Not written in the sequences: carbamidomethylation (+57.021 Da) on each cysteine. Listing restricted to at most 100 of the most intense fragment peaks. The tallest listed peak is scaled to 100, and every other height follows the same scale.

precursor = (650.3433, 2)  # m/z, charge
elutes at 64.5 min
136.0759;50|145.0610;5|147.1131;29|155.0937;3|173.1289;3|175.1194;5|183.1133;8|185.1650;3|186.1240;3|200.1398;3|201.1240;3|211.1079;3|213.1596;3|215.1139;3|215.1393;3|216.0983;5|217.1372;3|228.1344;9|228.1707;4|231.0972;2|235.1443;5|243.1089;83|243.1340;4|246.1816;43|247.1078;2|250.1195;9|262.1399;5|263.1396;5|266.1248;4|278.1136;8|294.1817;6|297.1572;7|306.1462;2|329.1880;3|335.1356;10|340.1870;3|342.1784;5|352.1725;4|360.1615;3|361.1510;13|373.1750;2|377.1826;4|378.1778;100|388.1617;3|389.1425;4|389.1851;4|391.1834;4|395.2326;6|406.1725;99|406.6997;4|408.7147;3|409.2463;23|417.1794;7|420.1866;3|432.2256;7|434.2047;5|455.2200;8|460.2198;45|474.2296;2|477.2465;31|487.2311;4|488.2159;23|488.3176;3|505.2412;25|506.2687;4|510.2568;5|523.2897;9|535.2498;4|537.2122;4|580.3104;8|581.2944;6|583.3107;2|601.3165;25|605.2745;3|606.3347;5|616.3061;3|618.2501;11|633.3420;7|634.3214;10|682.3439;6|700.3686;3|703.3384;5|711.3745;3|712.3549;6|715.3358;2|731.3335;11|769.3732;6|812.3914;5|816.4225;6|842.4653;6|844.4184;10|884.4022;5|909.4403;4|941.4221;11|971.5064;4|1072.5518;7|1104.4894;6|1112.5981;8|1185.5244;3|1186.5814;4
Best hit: INTELQPLEDK (prob. 0.99)
Modifications: none
Elemental formula: C56H94N14O21
Theoretical neutral mass: 1298.6718 Da
Bond coverage: 7 of 10
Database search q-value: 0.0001
Protein match: Calcium uniporter protein (A0A8R2AM41)
Protein positions: 209-219
Species: Bombyx mori
Order not fixed by the main ion series: I1-N2, L5-Q6, P7-L8
Peak annotations: y1 at 147.1131, y2 at 262.1399, y3 at 391.1834, y5 at 601.3165, y7 at 842.4653, y8 at 971.5064, y9 at 1072.5518, b2 at 228.1344, y3-18 at 373.1750, y5-18 at 583.3107, y6-18 at 711.3745, y6-17 at 712.3549, y8-18^2 at 477.2465, b2-17 at 211.1079, b6-17 at 682.3439, a2 at 200.1398
Further peaks fit a co-eluting peptide: GSSDDRIIYGDSTADTFK/3 at m/z 649.97, with b2 at 145.0610, y2 at 294.1817, y3 at 395.2326, y4 at 510.2568, y5 at 581.2944, b6 at 618.2501, b7 at 731.3335, y7 at 769.3732, b8 at 844.4184, y8 at 884.4022, y9 at 941.4221, y10 at 1104.4894

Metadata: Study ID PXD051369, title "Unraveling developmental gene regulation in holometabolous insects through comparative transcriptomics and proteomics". Material from Bombyx mori was analysed. Sample details: material: whole animal; time: egg, freshly laid (white); stage: egg. The proteins had been digested by trypsin. Acquisition: HCD on Orbitrap Exploris 480.